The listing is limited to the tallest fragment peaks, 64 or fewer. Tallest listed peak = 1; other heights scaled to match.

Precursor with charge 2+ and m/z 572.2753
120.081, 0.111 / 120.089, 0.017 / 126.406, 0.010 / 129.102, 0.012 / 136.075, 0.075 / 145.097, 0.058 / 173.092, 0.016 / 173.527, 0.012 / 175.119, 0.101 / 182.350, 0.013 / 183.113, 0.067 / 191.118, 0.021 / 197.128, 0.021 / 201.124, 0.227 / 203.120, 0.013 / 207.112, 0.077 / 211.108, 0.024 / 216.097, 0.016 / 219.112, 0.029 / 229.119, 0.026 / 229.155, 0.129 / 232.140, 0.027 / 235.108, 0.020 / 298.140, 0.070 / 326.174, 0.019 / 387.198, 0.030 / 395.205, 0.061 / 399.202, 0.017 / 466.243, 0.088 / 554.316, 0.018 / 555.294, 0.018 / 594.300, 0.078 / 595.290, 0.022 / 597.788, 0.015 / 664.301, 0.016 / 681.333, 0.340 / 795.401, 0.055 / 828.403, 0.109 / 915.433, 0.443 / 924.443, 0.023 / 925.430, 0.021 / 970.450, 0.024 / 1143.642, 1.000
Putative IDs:
1. EVSFSQAYGR - firm
Modifications: none | Explained intensity: 53% | Bond coverage: 8 of 9 | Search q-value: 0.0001 | Protein: Serine/threonine-protein kinase TOR (LOC113507625, A0A7E5X1F0) | Neutral mass: 1142.536 Da | Order not fixed by the main ion series: E1-V2
Identified fragments: 120.08 imm(F), 136.08 imm(Y), 175.12 y1, 201.12 a2, 207.11 int. SF-CO, 211.11 b2-H2O, 216.10 int. SQ, 229.12 b2, 232.14 y2, 235.11 int. SF, 298.14 b3-H2O, 395.21 y3, 466.24 y4, 594.30 y5, 664.30 y6-NH3, 681.33 y6, 828.40 y7, 915.43 y8

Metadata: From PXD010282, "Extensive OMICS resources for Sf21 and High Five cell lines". The study covers Spodoptera frugiperda and Trichoplusia ni. The sample: strain: High Five; material: cells; extract: tryptic peptides, high pH reversed-phase prefractionated; method: MaxQuant Andromeda peak list, HCD FTMS. Protein digestion was performed with trypsin. Peaks come from MaxQuant's processed lists, in which most multiply charged fragments are given as 1+.